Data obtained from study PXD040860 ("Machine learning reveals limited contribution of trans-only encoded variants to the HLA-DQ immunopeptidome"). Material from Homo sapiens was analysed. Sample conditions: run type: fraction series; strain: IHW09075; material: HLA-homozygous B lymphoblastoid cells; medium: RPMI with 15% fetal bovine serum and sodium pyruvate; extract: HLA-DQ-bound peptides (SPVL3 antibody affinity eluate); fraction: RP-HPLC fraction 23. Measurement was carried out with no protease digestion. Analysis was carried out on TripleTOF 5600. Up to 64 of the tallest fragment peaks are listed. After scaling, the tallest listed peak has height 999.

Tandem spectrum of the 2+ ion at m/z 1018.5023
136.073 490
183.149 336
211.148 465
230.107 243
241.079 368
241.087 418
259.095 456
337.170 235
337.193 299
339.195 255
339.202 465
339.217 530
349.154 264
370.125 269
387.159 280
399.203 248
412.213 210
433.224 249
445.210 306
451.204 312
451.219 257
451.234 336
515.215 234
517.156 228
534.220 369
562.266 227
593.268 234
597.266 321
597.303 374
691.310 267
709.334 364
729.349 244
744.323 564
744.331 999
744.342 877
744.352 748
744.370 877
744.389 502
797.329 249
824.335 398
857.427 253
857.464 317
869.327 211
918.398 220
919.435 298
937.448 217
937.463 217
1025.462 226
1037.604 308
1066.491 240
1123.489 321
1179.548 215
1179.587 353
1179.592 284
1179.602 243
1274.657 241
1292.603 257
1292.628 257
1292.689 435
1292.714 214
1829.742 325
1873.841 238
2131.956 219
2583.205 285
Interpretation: [Gln->pyro-Glu]-QPKNEEDIEIIPIQEEE (prob. 0.90)
Modifications: cyclisation to pyroglutamate on the N-terminus; Elemental formula: C88H138N20O35; Calculated monoisotopic mass: 2034.9633 Da; Protein: B-lymphocyte antigen CD20 (MS4A1, P11836); Position in protein: 255-271; Neutral mass: 2034.990 Da; Order not shown by the fragments: Q1-K3, P12-I13, Q14-E17
Annotation:
- 534.220: y_4
- 744.342: y_6
- 857.427: y_7
- 337.193: b_3
- 451.234: b_4
- 709.334: b_6
- 824.335: b_7
- 937.448: b_8
- 1066.491: b_9
- 1179.548: b_10
- 1292.628: b_11
- 259.095: y_2-H2O
- 433.224: b_4-H2O
- 562.266: b_5-H2O
- 691.310: b_6-H2O
- 919.435: b_8-H2O
- 1274.657: b_11-H2O
- 339.202: int. PIQ
- 387.159: int. QEE